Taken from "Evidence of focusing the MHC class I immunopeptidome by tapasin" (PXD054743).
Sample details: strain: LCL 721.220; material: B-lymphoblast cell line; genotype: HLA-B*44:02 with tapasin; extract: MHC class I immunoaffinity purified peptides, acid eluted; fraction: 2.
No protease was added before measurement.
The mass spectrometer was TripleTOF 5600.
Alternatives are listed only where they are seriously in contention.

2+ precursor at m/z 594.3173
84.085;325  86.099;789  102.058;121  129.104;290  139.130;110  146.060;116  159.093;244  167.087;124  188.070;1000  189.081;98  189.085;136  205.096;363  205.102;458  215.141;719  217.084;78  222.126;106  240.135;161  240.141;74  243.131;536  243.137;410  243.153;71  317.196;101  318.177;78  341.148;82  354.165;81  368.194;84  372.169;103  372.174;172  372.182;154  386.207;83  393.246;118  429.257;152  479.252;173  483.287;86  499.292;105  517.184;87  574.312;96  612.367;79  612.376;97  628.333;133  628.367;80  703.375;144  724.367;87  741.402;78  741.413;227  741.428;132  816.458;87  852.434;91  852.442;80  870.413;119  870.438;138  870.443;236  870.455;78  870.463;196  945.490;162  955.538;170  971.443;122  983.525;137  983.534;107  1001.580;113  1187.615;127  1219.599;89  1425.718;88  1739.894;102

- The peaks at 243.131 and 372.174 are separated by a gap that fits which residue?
  Observed difference: 129.043. Matching residue: glutamate (E). Residue mass: 129.043.

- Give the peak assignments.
  205.096 is y1; 318.177 is y2; 703.375 is y5; 816.458 is y6; 945.490 is y7; 243.131 is b2; 372.174 is b3; 870.455 is b7; 983.534 is b8; 354.165 is b3-H2O; 852.442 is b7-H2O; 215.141 is a2; 955.538 is a8; 1187.615 is parent; 86.099 is imm(L/I); 159.093 is imm(W)

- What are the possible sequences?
  LEELEKQIW
Estimated confidence: 99%

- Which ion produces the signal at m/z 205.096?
  The signal at m/z 205.096 corresponds to y1, namely the last residue (W), charge 1+.

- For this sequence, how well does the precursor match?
  Using the theoretical m/z of 594.3190, one obtains an error of -2.8 ppm.